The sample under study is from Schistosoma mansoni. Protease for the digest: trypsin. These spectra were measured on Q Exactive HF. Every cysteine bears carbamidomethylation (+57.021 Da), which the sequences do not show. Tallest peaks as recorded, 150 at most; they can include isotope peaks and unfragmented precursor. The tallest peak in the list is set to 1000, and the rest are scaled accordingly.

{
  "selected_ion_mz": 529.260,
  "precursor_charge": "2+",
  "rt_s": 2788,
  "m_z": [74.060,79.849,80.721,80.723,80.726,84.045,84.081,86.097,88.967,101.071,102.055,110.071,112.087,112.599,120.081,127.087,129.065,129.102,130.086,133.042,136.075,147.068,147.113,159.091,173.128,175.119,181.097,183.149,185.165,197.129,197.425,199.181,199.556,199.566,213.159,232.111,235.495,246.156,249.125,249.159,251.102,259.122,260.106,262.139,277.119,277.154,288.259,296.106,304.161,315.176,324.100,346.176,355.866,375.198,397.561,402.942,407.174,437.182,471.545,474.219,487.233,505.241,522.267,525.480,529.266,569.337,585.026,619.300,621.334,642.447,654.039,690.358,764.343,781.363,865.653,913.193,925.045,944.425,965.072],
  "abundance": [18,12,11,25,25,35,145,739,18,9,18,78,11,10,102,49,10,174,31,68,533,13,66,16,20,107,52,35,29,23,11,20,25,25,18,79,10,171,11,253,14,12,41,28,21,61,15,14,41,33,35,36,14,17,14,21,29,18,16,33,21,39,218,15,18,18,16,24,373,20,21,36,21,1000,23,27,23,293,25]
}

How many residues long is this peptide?
It contains 8 residues.

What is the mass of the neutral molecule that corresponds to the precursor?
By the relation M = (m/z − 1.00728) × 2, M is 1056.505 Da.

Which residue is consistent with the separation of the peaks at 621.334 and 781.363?
The observed gap, 160.029, agrees with the residue mass of cysteine (C) with carbamidomethylation, 160.031.

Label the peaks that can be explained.
* 175.119 = y1 +R
* 246.156 = y2 +A
* 375.198 = y3 +E
* 522.267 = y4 +F
* 621.334 = y5 +V
* 781.363 = y6 +C
* 944.425 = y7 +Y
* 277.154 = b2 +IY
* 437.182 = b3 +C
* 505.241 = y4-NH3
* 764.343 = y6-NH3
* 249.159 = a2
* 232.111 = CV-CO internal
* 249.125 = FE-CO internal
* 260.106 = CV internal
* 277.119 = FE internal
* 296.106 = YC-CO internal
* 324.100 = YC internal
* 407.174 = CVF internal
* 84.045 = imm(E-H2O)
* 86.097 = imm(L/I)
* 102.055 = imm(E)
* 112.087 = imm(R-NH3)
* 120.081 = imm(F)
* 133.042 = imm(C(cam))
* 136.075 = imm(Y)

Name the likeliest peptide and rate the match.
  IYCVFEAR: almost certain

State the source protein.
Basement membrane-specific heparan sulfate proteoglycan core protein (A0A5K4F322), residues 2271 to 2278; the same sequence is also encoded elsewhere (other genes: 1).

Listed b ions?
b2 and b3.